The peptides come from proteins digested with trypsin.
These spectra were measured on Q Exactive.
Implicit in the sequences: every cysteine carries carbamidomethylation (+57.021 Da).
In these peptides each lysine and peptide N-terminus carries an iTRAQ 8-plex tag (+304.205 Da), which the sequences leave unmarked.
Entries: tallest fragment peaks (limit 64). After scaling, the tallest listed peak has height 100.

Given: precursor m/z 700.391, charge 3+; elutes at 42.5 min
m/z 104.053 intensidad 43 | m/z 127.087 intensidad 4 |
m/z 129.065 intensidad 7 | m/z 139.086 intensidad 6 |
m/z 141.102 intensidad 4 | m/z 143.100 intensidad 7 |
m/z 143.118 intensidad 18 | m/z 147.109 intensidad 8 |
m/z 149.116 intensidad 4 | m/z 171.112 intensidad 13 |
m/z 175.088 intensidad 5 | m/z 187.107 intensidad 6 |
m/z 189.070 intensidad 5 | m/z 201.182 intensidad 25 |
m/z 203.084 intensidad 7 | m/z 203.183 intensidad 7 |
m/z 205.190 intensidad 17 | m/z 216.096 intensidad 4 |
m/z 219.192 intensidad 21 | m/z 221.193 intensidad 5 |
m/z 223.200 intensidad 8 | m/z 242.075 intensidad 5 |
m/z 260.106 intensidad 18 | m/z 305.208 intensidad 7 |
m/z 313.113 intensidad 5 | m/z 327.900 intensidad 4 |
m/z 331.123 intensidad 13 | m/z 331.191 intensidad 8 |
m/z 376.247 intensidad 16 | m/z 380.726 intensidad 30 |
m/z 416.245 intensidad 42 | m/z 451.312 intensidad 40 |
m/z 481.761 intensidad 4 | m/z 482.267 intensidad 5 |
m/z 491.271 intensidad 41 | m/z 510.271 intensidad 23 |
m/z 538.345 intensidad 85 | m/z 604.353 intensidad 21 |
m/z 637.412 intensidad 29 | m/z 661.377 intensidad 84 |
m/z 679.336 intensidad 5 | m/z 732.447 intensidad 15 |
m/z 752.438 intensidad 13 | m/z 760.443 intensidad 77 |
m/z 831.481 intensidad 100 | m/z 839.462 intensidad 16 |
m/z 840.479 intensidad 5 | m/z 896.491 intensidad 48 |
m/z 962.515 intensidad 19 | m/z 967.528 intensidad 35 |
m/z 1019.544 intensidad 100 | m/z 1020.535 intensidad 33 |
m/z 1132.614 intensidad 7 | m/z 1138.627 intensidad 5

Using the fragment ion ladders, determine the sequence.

The neutral mass calculated from the precursor m/z 700.391 and charge 3+ is 2098.151 Da.

y ions in order from the C-terminus, measured from water plus a proton (19.018):
y1 451.312: +432.294 = K(+304.21)
y2 538.345: +87.033 = S
y3 637.412: +99.067 = V
y4 752.438: +115.026 = D
y5 839.462: +87.024 = S
y6 896.491: +57.029 = G
y7 967.528: +71.037 = A
Interval from the last y ion to the full peptide (MH+): 1131.63 = unidentified residues

The b-ion series, read from the N-terminus, with a start of 1.007 (one proton):
b1 376.247: +375.240 = A with the terminal +304.21
b2 491.271: +115.024 = D
b3 604.353: +113.082 = L/I
b4 661.377: +57.024 = G
b5 760.443: +99.066 = V
b6 831.481: +71.038 = A
b7 962.515: +131.034 = M
b8 1019.544: +57.029 = G
b9 1132.614: +113.070 = L/I

Calculated mass 2098.155 Da; matched peptide ADIGVAMGIAGSDVSK. The steps do not tell L from I, so the letters chosen there are not shown by the ladders.

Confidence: almost certain
Labelled peaks: 104.053 (immonium M) | 129.065 (AG internal) | 143.118 (IG-CO internal) | 171.112 (IG internal) | 175.088 (AM-CO internal) | 187.107 (VS internal) | 203.084 (AM internal) | 216.096 (AGS internal) | 260.106 (AMG internal) | 305.208 (tag ion) | 331.123 (AGSD internal) | 376.247 (b1) | 451.312 (y1) | 491.271 (b2) | 538.345 (y2) | 604.353 (b3) | 637.412 (y3) | 661.377 (b4) | 732.447 (a5) | 752.438 (y4) | 760.443 (b5) | 831.481 (b6) | 839.462 (y5) | 896.491 (y6) | 962.515 (b7) | 967.528 (y7) | 1019.544 (b8) | 1132.614 (b9)